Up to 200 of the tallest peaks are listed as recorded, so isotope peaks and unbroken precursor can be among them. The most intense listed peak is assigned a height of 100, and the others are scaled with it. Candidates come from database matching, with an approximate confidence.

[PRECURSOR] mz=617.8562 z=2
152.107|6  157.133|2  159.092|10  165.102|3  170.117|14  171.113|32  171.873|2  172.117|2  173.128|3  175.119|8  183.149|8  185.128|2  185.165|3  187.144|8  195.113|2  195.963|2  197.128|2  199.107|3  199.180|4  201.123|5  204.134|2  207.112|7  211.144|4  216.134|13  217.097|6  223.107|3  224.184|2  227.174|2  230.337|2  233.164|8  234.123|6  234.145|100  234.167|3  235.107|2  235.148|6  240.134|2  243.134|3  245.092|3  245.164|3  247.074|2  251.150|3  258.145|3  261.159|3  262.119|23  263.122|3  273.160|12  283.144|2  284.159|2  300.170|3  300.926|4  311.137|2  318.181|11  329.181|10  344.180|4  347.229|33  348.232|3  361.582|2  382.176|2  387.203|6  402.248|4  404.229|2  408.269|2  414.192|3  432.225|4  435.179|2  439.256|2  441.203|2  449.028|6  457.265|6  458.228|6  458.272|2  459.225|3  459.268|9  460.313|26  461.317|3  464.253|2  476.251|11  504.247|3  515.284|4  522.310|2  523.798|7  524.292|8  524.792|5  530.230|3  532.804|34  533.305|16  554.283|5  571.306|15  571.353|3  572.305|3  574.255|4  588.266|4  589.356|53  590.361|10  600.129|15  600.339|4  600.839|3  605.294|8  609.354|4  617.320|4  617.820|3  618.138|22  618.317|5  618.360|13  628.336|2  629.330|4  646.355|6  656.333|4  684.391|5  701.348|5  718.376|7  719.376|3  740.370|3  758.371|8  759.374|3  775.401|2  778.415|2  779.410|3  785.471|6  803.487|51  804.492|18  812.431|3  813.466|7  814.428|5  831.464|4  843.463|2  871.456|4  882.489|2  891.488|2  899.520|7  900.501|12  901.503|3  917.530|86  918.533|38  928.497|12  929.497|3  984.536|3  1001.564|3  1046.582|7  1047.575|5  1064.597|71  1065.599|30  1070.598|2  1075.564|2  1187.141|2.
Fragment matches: 234.145 y2 +SK, 347.229 y3 +I, 460.313 y4 +L, 589.356 y5 +E, 803.487 y6 +K(hib), 402.248 y6++, 917.530 y7 +N, 459.268 y7++, 1064.597 y8 +F, 532.804 y8++, 171.113 b2 +GL, 318.181 b3 +F, 432.225 b4 +N, 646.355 b5 +K(hib), 775.401 b6 +E, 1001.564 b8 +LI, 216.134 y2-H2O, 785.471 y6-H2O, 899.520 y7-H2O, 900.501 y7-NH3, 1046.582 y8-H2O, 523.798 y8-H2O++, 524.292 y8-NH3++, 300.170 b3-H2O, 629.330 b5-NH3, 758.371 b6-NH3, 871.456 b7-NH3, 984.536 b8-NH3, 404.229 a4, 618.360 a5, 173.128 internal IS-CO, 199.180 internal LI-CO, 201.123 internal IS, 227.174 internal LI, 233.164 internal LF-CO, 234.123 internal FN-CO, 243.134 internal EL, 261.159 internal LF, 262.119 internal FN, 329.181 internal NK(hib), 344.180 internal K(hib)E, 439.256 internal K(hib)EL-H2O, 457.265 internal K(hib)EL, 458.228 internal NK(hib)E, 476.251 internal FNK(hib), 571.306 internal NK(hib)EL, 605.294 internal FNK(hib)E, 172.117 b2 isotope, 235.148 y2 isotope, 263.122 internal FN isotope, 348.232 y3 isotope, 458.272 internal K(hib)EL isotope, 461.317 y4 isotope, 524.792 y8-NH3++ isotope, 533.305 y8++ isotope, 572.305 internal NK(hib)EL isotope, 590.361 y5 isotope, 759.374 b6-NH3 isotope, 804.492 y6 isotope, 901.503 y7-NH3 isotope, 918.533 y7 isotope, 1065.599 y8 isotope
Shortlist:
  GLFNK(hib)ELISK	90%
Modifications: hydroxyisobutyrylation on K5; Elemental formula: C57H95N13O17; Precursor mass error: +0.8 ppm; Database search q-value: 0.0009; Measured neutral mass: 1233.698 Da; Order not shown by the fragments: G1-L2, S9-K10

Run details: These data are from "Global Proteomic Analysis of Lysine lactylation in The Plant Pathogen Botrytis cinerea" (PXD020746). Experimental condition: organism: Botrytis cinerea; strain: B05.10; material: mycelium; genotype: wild type; medium: YEPD; extract: anti-lactyllysine enriched tryptic peptides. Digestion: trypsin. Data were collected with HCD fragmentation on Q Exactive HF.